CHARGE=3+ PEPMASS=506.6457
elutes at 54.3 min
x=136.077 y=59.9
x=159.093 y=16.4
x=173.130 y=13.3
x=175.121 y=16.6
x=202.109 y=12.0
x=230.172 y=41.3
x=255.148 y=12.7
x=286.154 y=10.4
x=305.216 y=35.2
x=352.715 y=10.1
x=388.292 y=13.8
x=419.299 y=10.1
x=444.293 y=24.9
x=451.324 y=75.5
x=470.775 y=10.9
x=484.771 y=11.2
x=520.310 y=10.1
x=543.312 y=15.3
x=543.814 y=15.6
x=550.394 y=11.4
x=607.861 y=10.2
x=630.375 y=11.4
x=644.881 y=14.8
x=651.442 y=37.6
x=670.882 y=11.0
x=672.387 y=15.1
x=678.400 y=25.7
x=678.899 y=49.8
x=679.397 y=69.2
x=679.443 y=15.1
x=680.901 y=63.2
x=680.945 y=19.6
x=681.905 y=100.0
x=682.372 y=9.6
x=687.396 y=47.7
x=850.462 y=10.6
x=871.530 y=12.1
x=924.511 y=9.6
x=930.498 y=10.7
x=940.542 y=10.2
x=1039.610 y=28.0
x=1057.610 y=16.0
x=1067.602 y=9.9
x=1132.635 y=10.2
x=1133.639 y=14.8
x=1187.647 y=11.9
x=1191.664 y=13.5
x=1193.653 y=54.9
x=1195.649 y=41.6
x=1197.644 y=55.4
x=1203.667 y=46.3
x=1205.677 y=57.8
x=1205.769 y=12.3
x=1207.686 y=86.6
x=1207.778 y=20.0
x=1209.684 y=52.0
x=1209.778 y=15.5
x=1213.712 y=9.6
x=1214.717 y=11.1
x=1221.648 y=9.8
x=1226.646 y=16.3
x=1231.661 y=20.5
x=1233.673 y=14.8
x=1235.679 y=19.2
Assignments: {"y1+ +K(+304.21)": 451.324, "y2+ +V": 550.394, "y3+ +T": 651.442, "y5+ +GY": 871.530, "y6+ +W": 1057.610, "b3++ +(+304.21)-RWG": 352.715, "b5++ +YT": 484.771, "b6+ +V": 1067.602, "b2-NH3+": 630.375, "b3-NH3+": 687.396, "b4-NH3+": 850.462, "a6+": 1039.610, "immonium Y": 136.077, "immonium W": 159.093, "cleaved tag": 305.216}
Candidate sequences:
- (+304.21)-RWGYTVK(+304.21) | 0.99
Chemical formula: C59[13C]14H114N14[15N]4O16; Calculated monoisotopic mass: 1516.9011 Da; Matched intensity: 24%; Bonds covered: 6 of 6; Residues whose order the peaks leave open: none

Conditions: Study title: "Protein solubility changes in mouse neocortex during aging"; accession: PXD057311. The specimen is from Mus musculus. Conditions of this sample: run type: fraction series; material: neocortex; fraction: basic pH fraction 30. Peptides were generated by digestion with trypsin. These are HCD spectra acquired on Orbitrap Exploris 480.